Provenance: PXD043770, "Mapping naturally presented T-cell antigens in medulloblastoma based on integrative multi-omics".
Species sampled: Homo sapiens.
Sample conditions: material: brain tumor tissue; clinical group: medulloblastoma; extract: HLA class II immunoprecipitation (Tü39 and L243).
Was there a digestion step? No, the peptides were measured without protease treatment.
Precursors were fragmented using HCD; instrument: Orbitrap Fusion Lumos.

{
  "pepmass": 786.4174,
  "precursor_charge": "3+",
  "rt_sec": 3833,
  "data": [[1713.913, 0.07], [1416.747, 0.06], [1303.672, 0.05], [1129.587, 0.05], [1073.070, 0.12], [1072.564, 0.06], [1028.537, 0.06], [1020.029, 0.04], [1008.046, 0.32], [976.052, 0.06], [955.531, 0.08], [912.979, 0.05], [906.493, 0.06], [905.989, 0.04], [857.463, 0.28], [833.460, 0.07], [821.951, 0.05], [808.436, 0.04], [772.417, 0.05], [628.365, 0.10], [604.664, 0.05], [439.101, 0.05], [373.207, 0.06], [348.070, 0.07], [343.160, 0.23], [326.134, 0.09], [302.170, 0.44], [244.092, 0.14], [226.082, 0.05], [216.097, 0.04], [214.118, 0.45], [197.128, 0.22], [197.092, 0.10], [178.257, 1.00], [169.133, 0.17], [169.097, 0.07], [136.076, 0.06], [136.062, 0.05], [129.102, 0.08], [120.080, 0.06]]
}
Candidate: VNEPSILEM(ox)SRGVKLTDVAPVS (prob. 60%); else anything else (prob. 40%)
Observed mass: 2356.230 Da
Marked peaks:
y3: 302.170
y4: 373.207
y19^2: 1008.046
y20^2: 1072.564
y21^2: 1129.587
b2: 214.118
b3: 343.160
b19^2: 1028.537
b2-NH3: 197.092
b3-NH3: 326.134
b19-NH3^2: 1020.029
y20^2 13C: 1073.070